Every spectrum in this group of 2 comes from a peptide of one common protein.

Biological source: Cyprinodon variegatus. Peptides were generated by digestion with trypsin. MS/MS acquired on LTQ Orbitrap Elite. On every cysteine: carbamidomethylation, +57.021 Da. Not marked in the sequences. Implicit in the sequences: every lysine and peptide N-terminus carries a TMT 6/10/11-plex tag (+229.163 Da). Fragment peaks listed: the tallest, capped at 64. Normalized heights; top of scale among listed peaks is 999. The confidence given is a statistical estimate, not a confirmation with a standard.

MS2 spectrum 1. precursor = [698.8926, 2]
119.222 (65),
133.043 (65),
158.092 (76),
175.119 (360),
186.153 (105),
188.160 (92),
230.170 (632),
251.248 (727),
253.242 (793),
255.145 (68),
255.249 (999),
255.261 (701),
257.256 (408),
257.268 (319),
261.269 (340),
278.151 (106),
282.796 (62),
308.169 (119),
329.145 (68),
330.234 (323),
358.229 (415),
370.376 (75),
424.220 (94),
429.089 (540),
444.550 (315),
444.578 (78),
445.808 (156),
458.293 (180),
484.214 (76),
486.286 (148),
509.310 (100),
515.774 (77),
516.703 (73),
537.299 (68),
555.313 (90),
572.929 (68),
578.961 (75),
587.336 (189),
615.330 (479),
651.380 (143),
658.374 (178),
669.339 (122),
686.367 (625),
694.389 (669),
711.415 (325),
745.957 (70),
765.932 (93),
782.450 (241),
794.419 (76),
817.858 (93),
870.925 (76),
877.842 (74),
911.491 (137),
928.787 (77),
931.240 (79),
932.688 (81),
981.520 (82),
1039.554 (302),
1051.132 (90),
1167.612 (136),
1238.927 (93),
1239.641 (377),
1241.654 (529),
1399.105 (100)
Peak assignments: 175.119: y(1) +R, 711.415: y(6), 782.450: y(7) +A, 911.491: y(8) +E, 1039.554: y(9) +Q, 358.229: b(1) +Q, 486.286: b(2) +Q, 615.330: b(3) +E, 686.367: b(4) +A, 981.520: b(7) +PPT, 158.092: y(1)-NH3, 694.389: y(6)-NH3, 669.339: b(4)-NH3, 330.234: a(1), 458.293: a(2), 587.336: a(3), 658.374: a(4), 329.145: QEA internal, 424.220: PPTQ internal, 537.299: PPTQL internal, 230.170: whole tag
Ranked matches:
  QQEAPPTQLR (99%)

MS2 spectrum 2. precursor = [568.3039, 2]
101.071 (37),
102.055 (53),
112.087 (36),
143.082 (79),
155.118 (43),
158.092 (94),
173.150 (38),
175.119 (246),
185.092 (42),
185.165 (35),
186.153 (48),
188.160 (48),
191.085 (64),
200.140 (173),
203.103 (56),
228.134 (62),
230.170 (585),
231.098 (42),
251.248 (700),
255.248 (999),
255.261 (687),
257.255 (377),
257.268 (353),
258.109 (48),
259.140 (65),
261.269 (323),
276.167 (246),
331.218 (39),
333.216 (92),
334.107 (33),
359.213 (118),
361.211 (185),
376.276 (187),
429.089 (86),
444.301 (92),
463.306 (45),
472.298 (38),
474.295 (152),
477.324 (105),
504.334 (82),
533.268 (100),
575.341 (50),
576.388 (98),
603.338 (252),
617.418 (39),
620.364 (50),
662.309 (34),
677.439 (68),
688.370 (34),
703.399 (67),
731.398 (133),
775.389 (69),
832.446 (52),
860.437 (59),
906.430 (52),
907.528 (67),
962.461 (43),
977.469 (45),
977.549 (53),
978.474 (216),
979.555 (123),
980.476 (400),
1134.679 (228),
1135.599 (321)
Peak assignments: 175.119: y(1) +R, 276.167: y(2) +T, 533.268: y(4) +QE, 662.309: y(5) +E, 775.389: y(6) +L, 361.211: b(1) +M, 474.295: b(2) +L, 603.338: b(3) +E, 731.398: b(4) +Q, 860.437: b(5) +E, 158.092: y(1)-NH3, 259.140: y(2)-NH3, 333.216: a(1), 575.341: a(3), 703.399: a(4), 832.446: a(5), 1135.599: prec, 101.071: imm Q, 102.055: imm E, 112.087: imm R-NH3, 230.170: whole tag
Ranked matches:
  MLEQETR (99%)

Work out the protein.
MICOS complex subunit MIC60 (A0A3Q2DCU4).

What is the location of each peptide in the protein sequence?
MLEQETR (435-441), QQEAPPTQLR (590-599).

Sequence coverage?
Residue count: 17 covered of 674 total (3%).